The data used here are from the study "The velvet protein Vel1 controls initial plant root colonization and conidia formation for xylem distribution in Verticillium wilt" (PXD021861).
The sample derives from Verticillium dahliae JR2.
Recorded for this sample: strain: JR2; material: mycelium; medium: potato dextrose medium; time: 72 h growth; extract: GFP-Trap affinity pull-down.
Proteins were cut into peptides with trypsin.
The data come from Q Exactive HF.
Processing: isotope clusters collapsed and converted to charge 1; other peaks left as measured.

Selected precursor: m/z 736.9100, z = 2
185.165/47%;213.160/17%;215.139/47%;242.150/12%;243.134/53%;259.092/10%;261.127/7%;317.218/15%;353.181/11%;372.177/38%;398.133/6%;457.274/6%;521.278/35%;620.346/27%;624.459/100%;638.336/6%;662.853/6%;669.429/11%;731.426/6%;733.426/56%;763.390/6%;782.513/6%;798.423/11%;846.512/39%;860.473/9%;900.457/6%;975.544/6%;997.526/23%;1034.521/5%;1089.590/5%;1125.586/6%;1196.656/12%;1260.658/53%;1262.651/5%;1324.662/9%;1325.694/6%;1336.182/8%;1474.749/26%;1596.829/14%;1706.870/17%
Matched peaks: 185.165 -> a2, 213.160 -> b2, 457.274 -> y4-CH4SO, 521.278 -> y4, 620.346 -> y5, 669.429 -> y6-CH4SO, 733.426 -> y6, 782.513 -> y7-CH4SO, 846.512 -> y7, 975.544 -> y8, 1089.590 -> y9, 1196.656 -> y11-CH4SO, 1260.658 -> y11
Matches: {"LVGNNEILVNM[Oxidation]IK": "99%"}
Calculated mass: 1471.8069 Da
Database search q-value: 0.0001
Observed mass: 1471.805 Da